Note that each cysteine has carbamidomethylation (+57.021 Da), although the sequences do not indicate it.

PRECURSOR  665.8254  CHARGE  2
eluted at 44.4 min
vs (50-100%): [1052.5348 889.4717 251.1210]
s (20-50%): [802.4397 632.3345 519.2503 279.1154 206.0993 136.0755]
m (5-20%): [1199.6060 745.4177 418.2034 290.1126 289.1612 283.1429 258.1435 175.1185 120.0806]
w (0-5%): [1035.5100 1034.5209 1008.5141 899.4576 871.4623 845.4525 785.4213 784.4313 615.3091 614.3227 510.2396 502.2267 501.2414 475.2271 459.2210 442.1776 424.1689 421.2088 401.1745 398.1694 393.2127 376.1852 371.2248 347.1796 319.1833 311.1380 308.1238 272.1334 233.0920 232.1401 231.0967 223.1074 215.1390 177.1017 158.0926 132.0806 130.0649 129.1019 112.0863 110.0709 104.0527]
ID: MFYSGLLTEGGR (confidence 99%)
Modifications: none
Elemental formula: C59H91N15O18S
Matched intensity: 90%
Cleavages seen: 11 of 11
Neutral mass: 1329.636 Da
Fragment matches: 251.1210 is a2; 889.4717 is y9; 1052.5348 is y10; 802.4397 is y8; 136.0755 is imm Y; 632.3345 is y6; 279.1154 is b2; 519.2503 is y5; 289.1612 is y3; 120.0806 is imm F; 745.4177 is y7; 283.1429 is int(FY-CO); 1199.6060 is y11; 418.2034 is y4; 175.1185 is y1; 258.1435 is int(SGL); 290.1126 is int(YSG-H2O); 442.1776 is b3; 272.1334 is y3-NH3; 1034.5209 is y10-H2O; 871.4623 is y9-H2O; 308.1238 is int(YSG); 158.0926 is y1-NH3; 393.2127 is y8-NH3++; 502.2267 is y5-NH3; 1035.5100 is y10-NH3; 104.0527 is imm M; 401.1745 is y4-NH3; 615.3091 is y6-NH3; 421.2088 is int(YSGL); 311.1380 is int(FY); 371.2248 is int(SGLL); 398.1694 is int(FYS); 614.3227 is y6-H2O; 784.4313 is y8-H2O; 501.2414 is y5-H2O; 232.1401 is y2; 215.1390 is int(LT); 424.1689 is b3-H2O; 112.0863 is imm R-NH3; 231.0967 is int(TE)

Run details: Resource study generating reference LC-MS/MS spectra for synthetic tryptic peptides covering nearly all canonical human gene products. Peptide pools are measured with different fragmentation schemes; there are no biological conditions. Fragmentation used: HCD. The peptides are synthetic standards.